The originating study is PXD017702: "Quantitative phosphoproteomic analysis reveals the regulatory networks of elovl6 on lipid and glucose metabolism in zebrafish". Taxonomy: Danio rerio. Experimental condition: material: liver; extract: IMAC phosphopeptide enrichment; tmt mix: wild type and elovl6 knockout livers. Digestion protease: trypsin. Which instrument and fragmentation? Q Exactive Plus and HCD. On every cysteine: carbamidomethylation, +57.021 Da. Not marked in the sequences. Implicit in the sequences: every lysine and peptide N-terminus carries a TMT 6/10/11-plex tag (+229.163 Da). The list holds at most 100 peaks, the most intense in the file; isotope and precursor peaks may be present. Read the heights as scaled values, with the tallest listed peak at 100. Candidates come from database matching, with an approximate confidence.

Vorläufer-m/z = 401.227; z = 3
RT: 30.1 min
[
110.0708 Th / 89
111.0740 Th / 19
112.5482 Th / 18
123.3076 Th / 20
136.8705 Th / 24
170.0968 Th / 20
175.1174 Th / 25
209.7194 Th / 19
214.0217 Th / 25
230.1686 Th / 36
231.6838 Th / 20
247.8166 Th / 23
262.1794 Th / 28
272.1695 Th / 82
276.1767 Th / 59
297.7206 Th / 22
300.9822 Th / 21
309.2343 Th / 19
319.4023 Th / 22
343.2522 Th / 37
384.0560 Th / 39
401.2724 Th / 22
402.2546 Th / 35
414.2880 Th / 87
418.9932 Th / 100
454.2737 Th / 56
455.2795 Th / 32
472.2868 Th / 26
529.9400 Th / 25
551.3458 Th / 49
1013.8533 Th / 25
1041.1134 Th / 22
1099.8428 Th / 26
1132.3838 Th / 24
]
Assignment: LAHVLS[Phospho]PR, probability 0.99
Theoretical neutral mass: 1200.6583 Da
Bond coverage: 5 of 7
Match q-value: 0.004
Source protein: Rho guanine nucleotide exchange factor 17 isoform X1 (arhgef17, A0AC58HW97)
Protein positions: 1158-1165
Protein's organism: Danio rerio
Order not shown by the fragments: V4-S6
Peaks accounted for: Imm-H 110.07, b2 414.29, y2 272.17, b3^2 276.18, y4-H3PO4 454.27, b3 551.35, b1 343.25, whole tag 230.17, y4-H3PO4 isotope 455.28, y1 175.12, Imm-H isotope 111.07